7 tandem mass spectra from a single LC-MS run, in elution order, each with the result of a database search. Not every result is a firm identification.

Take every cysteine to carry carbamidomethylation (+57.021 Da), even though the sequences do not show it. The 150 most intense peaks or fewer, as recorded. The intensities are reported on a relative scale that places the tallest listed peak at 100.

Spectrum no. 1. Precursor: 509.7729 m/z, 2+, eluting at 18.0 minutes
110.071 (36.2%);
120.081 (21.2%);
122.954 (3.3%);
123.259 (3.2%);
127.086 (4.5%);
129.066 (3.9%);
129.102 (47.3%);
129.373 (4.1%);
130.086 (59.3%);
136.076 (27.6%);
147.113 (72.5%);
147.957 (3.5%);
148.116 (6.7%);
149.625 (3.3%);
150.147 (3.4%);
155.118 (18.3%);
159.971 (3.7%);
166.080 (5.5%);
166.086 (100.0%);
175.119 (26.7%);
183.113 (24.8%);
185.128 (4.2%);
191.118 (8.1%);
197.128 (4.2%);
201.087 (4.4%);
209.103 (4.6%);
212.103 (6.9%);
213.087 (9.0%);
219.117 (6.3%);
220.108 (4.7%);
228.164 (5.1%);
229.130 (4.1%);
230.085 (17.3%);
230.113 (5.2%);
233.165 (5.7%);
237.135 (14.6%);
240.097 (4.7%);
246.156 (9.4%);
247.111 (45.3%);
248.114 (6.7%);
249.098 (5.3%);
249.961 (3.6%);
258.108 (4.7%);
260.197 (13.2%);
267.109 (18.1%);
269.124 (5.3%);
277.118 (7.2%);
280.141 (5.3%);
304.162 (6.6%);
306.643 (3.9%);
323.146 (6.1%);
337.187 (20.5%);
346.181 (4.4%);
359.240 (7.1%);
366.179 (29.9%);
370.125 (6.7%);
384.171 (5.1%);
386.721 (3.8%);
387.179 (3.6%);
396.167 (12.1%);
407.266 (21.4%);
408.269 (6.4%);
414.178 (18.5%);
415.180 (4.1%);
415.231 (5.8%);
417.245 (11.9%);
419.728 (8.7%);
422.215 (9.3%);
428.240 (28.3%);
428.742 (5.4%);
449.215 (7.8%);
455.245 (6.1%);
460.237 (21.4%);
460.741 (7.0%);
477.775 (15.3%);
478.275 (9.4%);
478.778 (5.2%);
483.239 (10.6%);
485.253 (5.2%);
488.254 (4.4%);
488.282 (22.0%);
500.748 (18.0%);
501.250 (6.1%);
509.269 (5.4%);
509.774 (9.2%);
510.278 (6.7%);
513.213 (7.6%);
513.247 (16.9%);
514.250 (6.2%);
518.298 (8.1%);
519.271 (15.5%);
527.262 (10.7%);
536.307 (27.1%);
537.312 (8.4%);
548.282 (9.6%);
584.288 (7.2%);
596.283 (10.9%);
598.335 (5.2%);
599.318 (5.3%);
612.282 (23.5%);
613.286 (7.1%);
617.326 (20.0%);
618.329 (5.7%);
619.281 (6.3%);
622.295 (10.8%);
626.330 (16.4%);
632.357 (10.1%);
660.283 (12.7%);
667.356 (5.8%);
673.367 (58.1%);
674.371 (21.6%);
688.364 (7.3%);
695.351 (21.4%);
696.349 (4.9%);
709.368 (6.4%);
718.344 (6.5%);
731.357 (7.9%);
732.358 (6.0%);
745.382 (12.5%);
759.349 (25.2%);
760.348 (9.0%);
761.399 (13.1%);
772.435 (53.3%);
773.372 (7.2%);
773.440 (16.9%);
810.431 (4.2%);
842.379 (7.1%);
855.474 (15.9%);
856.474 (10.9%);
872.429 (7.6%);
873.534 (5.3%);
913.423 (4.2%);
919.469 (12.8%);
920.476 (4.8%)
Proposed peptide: VM[Oxidation]VHEFIK
ID confidence: 99%
Could also be: none
Chemical formula: C47H75N11O12S; Calculated monoisotopic mass: 1017.5317 Da; Error: -0.5 ppm
Fragment ions:
110.071 H immonium
120.081 F immonium
129.102 y1-H2O
130.086 y1-NH3
147.113 y1
148.116 y1 iso1
183.113 b2-CH4SO
219.117 a2
247.111 b2
248.114 b2 iso1
260.197 y2
306.643 b5++
337.187 y5++
346.181 b3
366.179 internal VHE
384.171 internal M[Oxidation]VH
386.721 y6++
396.167 internal HEF-H2O
407.266 y3
408.269 y3 iso1
414.178 internal HEF
415.180 internal HEF iso1
428.240 y7-CH4SO++
428.742 y7-CH4SO++ iso1
455.245 a4
460.237 y7++
460.741 y7++ iso1
477.775 parent-CH4SO++
478.275 parent-CH4SO++ iso1
478.778 parent-CH4SO++ iso2
483.239 b4
509.774 parent++
510.278 parent++ iso1
513.213 internal M[Oxidation]VHE
513.247 internal VHEF
514.250 internal VHEF iso1
518.298 y4-H2O
527.262 internal HEFI
536.307 y4
537.312 y4 iso1
548.282 b5-CH4SO
584.288 a5
612.282 b5
613.286 b5 iso1
673.367 y5
674.371 y5 iso1
695.351 b6-CH4SO
696.349 b6-CH4SO iso1
731.357 a6
732.358 a6 iso1
759.349 b6
760.348 b6 iso1
772.435 y6
773.440 y6 iso1
855.474 y7-CH4SO
856.474 y7-CH4SO iso1
872.429 b7
919.469 y7
920.476 y7 iso1
Apparently also in the isolation window: VGGHAAEYGAEALER, charge 3, m/z 510.58; its peaks: y1 175.119, y2 304.162, y3 417.245, b5 422.215, y4 488.282, y5 617.326, b7 622.295, y6 688.364, y7 745.382, b9 842.379

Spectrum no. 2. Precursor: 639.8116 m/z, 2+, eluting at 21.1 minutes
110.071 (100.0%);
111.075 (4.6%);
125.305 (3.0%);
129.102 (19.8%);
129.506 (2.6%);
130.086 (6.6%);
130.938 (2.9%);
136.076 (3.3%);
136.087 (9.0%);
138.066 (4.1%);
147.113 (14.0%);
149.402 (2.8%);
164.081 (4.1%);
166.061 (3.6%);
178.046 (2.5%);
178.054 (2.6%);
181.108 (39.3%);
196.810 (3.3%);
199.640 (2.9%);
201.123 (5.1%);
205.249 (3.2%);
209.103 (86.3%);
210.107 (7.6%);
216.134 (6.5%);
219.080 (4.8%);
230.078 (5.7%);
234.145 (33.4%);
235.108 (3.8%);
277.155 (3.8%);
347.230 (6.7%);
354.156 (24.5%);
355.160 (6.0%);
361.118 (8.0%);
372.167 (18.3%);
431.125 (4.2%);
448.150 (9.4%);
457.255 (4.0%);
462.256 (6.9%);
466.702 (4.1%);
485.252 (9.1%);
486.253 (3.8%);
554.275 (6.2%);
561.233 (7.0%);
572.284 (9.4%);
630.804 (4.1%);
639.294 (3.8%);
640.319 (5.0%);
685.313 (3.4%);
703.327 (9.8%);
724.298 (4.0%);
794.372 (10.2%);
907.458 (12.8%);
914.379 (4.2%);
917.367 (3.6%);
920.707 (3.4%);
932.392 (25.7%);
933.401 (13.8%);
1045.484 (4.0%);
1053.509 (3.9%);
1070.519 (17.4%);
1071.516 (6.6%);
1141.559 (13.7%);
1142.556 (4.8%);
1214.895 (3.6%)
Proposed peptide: HAYLSMNDISK
ID confidence: 99%
Could also be: none
Chemical formula: C55H87N15O18S; Calculated monoisotopic mass: 1277.6074 Da; Error: +1.0 ppm
Fragment ions:
110.071 H immonium
111.075 H immonium iso1
129.102 y1-H2O
130.086 y1-NH3
136.076 Y immonium
147.113 y1
181.108 a2
201.123 internal LS
209.103 b2
210.107 b2 iso1
216.134 y2-H2O
219.080 internal SM
230.078 internal ND
234.145 y2
235.108 internal AY
277.155 internal YL
347.230 y3
354.156 b3-H2O
355.160 b3-H2O iso1
361.118 internal MND
372.167 b3
448.150 internal SMND
457.255 a4
462.256 y4
466.702 b8++
485.252 b4
486.253 b4 iso1
554.275 b5-H2O
572.284 b5
630.804 parent-H2O++
685.313 b6-H2O
703.327 b6
794.372 y7
907.458 y8
914.379 b8-H2O
932.392 b8
933.401 b8 iso1
1045.484 b9
1070.519 y9
1071.516 y9 iso1
1141.559 y10
1142.556 y10 iso1

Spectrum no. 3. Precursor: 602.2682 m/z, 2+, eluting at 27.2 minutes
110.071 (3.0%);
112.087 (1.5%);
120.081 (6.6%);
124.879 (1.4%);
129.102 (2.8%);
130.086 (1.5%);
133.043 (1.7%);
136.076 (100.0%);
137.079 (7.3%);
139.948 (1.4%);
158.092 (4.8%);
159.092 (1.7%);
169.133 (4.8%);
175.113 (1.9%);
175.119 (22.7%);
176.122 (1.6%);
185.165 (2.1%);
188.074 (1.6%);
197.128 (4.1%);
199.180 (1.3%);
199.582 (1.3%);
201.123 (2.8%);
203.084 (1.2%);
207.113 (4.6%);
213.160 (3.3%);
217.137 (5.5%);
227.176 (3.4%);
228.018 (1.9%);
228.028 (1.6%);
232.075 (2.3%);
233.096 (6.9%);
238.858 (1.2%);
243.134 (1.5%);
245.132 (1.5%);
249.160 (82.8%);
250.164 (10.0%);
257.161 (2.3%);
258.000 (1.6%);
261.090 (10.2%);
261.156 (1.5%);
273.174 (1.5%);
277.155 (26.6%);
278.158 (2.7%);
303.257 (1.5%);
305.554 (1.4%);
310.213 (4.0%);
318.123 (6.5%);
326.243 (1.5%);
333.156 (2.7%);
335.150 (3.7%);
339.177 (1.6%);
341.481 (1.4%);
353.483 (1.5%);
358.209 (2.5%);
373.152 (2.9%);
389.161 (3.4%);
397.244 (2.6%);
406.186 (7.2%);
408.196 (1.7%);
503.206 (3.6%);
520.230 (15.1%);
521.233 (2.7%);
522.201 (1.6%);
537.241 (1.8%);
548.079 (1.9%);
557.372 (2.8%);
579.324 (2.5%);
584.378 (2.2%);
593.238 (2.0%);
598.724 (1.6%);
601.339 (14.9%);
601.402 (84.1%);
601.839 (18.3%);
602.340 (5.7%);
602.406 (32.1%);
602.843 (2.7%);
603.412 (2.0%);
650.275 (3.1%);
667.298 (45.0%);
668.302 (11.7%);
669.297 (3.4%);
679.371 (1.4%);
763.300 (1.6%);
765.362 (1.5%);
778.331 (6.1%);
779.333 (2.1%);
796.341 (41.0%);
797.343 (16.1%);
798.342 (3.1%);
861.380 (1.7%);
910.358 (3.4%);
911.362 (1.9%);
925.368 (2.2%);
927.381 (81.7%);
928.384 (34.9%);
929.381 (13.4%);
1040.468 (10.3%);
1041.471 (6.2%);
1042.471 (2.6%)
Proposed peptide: YLMEFNACR
ID confidence: 99%
Could also be: none
Chemical formula: C52H78N14O15S2; Calculated monoisotopic mass: 1202.5213 Da; Error: +0.5 ppm; Protein match: Complement component C8 alpha chain (C8A, P07357); Protein positions: 490-498; Species: Homo sapiens
Fragment ions:
112.087 R-NH3 immonium
120.081 F immonium
133.043 C(cam) immonium
136.076 Y immonium
137.079 Y immonium iso1
158.092 y1-NH3
175.119 y1
176.122 y1 iso1
217.137 internal LM-CO
232.075 internal AC
233.096 internal ME-CO
245.132 internal LM
249.160 a2
250.164 a2 iso1
261.090 internal ME
277.155 b2
278.158 b2 iso1
318.123 y2-NH3
333.156 internal FNA
335.150 y2
389.161 y3-NH3
406.186 y3
408.196 b3
503.206 y4-NH3
520.230 y4
521.233 y4 iso1
522.201 internal MEFN
537.241 b4
650.275 y5-NH3
667.298 y5
668.302 y5 iso1
778.331 y6-H2O
779.333 y6-H2O iso1
796.341 y6
797.343 y6 iso1
798.342 y6 iso2
910.358 y7-NH3
911.362 y7-NH3 iso1
927.381 y7
928.384 y7 iso1
929.381 y7 iso2
1040.468 y8
1041.471 y8 iso1
1042.471 y8 iso2

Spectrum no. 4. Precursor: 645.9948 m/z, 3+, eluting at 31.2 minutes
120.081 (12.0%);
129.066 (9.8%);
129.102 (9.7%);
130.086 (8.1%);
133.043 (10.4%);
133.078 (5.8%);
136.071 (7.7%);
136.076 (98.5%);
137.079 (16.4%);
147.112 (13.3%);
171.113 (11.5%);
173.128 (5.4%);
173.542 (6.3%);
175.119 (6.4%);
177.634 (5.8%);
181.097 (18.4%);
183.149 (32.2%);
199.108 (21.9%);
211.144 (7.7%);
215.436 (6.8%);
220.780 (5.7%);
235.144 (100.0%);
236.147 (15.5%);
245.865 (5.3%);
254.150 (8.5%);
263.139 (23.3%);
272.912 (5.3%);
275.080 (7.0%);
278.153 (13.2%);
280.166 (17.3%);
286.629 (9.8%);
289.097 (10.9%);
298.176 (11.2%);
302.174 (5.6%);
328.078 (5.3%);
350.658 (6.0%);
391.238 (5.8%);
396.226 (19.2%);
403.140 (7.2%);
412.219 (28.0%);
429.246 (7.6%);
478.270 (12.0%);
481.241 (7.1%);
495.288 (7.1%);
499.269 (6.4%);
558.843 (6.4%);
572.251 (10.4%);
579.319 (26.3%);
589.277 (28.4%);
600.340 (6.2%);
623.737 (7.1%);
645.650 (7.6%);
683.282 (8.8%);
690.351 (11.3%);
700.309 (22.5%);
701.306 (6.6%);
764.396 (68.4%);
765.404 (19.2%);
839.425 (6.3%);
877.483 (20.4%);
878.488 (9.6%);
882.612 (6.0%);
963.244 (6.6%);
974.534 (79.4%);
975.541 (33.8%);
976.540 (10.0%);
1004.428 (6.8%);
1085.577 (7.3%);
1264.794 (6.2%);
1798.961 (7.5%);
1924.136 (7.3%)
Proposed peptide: VYPTVNCQPLGQTSLMK
ID confidence: 99%
Could also be: none
Chemical formula: C84H138N22O26S2; Calculated monoisotopic mass: 1934.9594 Da; Error: +1.6 ppm
Fragment ions:
129.102 y1-H2O
130.086 y1-NH3
133.043 C(cam) immonium
136.076 Y immonium
137.079 Y immonium iso1
147.112 y1
171.113 internal LG
181.097 internal PT-H2O
183.149 internal PL-CO
199.108 internal PT
211.144 internal PL
235.144 a2
236.147 a2 iso1
263.139 b2
275.080 internal NC
278.153 y2
280.166 internal PTV-H2O
289.097 internal CQ
298.176 internal PTV
391.238 y3
396.226 internal QPLG
403.140 internal NCQ
412.219 internal PTVN
478.270 y4
572.251 internal PTVNC
579.319 y5
690.351 y6-NH3
700.309 internal PTVNCQ
701.306 internal PTVNCQ iso1
764.396 y7
765.404 y7 iso1
877.483 y8
878.488 y8 iso1
974.534 y9
975.541 y9 iso1
976.540 y9 iso2
1085.577 y10-NH3

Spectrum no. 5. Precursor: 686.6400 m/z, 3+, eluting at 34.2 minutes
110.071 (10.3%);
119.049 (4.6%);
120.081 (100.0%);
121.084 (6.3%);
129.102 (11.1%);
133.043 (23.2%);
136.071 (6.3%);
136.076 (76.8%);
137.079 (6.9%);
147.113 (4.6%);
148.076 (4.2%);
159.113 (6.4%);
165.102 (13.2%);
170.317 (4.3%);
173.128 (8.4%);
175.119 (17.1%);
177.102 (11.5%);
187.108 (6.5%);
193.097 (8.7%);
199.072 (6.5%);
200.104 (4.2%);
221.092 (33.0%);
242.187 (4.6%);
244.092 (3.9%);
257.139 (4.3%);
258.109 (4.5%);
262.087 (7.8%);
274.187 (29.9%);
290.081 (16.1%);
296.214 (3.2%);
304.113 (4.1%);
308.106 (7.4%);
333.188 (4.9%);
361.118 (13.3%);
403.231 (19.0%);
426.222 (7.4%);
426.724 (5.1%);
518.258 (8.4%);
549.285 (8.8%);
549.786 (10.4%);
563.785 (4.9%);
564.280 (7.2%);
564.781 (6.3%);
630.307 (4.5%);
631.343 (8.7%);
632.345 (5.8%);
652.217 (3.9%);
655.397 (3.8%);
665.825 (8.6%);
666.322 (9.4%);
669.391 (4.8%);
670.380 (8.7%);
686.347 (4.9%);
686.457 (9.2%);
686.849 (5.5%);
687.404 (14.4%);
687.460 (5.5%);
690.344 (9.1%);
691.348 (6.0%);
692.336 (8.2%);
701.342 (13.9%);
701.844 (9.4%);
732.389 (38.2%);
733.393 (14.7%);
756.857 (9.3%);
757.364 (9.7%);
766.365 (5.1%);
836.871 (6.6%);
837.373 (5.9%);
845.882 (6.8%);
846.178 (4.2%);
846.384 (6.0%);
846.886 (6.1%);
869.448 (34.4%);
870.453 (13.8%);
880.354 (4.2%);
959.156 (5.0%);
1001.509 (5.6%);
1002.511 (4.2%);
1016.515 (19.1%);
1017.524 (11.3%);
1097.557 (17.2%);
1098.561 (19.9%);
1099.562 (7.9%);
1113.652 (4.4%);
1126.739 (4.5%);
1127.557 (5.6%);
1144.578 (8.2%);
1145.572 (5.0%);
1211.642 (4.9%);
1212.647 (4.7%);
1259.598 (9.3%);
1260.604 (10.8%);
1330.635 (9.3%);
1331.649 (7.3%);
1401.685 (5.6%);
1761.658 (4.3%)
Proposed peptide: YGFCEAADQFHTLDEVR
ID confidence: 99%
Could also be: none
Chemical formula: C90H128N24O30S; Calculated monoisotopic mass: 2056.8949 Da; Error: +1.6 ppm
Fragment ions:
110.071 H immonium
120.081 F immonium
121.084 F immonium iso1
133.043 C(cam) immonium
136.076 Y immonium
137.079 Y immonium iso1
175.119 y1
193.097 a2
221.092 b2
244.092 internal DQ
258.109 internal AAD
262.087 internal CE-CO
274.187 y2
290.081 internal CE
308.106 internal FC
361.118 internal CEA
403.231 y3
426.222 y7-H2O++
426.724 y7-H2O++ iso1
518.258 y4
563.785 y9-H2O++
564.280 y9-NH3++
564.781 y9-NH3++ iso1
630.307 y10++
631.343 y5
632.345 y5 iso1
665.825 y11++
666.322 y11++ iso1
692.336 y12-H2O++
701.342 y12++
701.844 y12++ iso1
732.389 y6
733.393 y6 iso1
756.857 y13-H2O++
757.364 y13-H2O++ iso1
836.871 y14-H2O++
837.373 y14-H2O++ iso1
845.882 y14++
846.384 y14++ iso1
846.886 y14++ iso2
869.448 y7
870.453 y7 iso1
1016.515 y8
1017.524 y8 iso1
1127.557 y9-NH3
1144.578 y9
1145.572 y9 iso1
1259.598 y10
1260.604 y10 iso1
1330.635 y11
1331.649 y11 iso1
1401.685 y12

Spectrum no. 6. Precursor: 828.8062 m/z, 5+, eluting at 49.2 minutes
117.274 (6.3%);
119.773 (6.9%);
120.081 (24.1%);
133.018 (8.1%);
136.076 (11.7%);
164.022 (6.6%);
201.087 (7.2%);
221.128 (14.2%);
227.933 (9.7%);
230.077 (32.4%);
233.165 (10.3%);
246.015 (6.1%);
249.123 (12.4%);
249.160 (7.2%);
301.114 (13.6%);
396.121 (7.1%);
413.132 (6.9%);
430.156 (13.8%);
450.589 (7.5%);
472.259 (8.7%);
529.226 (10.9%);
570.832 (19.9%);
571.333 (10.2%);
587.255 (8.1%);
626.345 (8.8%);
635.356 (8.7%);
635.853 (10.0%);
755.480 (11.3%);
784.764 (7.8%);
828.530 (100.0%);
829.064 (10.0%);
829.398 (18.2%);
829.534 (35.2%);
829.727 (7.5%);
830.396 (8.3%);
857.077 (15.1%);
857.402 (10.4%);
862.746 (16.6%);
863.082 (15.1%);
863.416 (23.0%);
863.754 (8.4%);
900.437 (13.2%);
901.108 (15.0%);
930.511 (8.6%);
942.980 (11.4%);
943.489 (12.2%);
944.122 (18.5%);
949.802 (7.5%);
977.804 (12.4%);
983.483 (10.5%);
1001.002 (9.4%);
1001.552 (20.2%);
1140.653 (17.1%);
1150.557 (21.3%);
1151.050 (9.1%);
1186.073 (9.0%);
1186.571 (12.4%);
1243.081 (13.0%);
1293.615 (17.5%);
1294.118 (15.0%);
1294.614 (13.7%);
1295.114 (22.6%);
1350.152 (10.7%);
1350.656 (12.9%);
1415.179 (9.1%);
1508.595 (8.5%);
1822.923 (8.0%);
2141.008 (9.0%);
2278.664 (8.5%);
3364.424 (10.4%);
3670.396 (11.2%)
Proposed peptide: DNAEVFYLAGLTFLTNANADDTRENDEPCKEILRPK
ID confidence: 90%
Could also be: none
Chemical formula: C179H279N49O62S; Calculated monoisotopic mass: 4138.9906 Da; Error: +1.0 ppm
Fragment ions:
120.081 F immonium
136.076 Y immonium
201.087 internal AE
221.128 internal TF-CO
230.077 b2
249.123 internal TF
301.114 b3
413.132 b4-NH3
430.156 b4
529.226 b5
570.832 y9++
571.333 y9++ iso1
626.345 y10-H2O++
635.356 y10++
635.853 y10++ iso1
755.480 y6
862.746 y22+++
863.082 y22+++ iso1
863.416 y22+++ iso2
863.754 y22+++ iso3
900.437 y23+++
942.980 y15++
943.489 y15++ iso1
1140.653 y9
1150.557 y19++
1151.050 y19++ iso1
1186.073 y20++
1186.571 y20++ iso1
1243.081 y21++
1293.615 y22++
1294.118 y22++ iso1
1294.614 y22++ iso2
1295.114 y22++ iso3
1350.152 y23++
1350.656 y23++ iso1
1415.179 y24-NH3++
1822.923 b17-H2O
2141.008 b20

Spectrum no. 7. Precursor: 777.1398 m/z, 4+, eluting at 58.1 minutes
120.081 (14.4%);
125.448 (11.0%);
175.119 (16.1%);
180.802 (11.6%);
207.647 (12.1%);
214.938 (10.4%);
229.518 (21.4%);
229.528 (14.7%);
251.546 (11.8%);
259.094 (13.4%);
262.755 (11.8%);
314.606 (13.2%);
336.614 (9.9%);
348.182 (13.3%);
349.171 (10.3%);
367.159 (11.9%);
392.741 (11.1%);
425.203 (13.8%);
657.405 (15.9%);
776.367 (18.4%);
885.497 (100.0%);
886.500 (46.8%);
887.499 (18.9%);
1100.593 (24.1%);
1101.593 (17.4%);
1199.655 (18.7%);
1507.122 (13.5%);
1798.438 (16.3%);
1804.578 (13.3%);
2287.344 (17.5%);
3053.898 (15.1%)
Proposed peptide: EELATFDPVDNIVFNMAVGSAPMQLQLR
ID confidence: 60%
Could also be: none
Fragment ions:
120.081 F immonium
175.119 y1
259.094 b2
425.203 b4-H2O
657.405 y5
885.497 y7
886.500 y7 iso1
887.499 y7 iso2
1100.593 y10
1101.593 y10 iso1
1199.655 y11

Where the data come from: Protein digestion was performed with trypsin. Recorded on Q Exactive.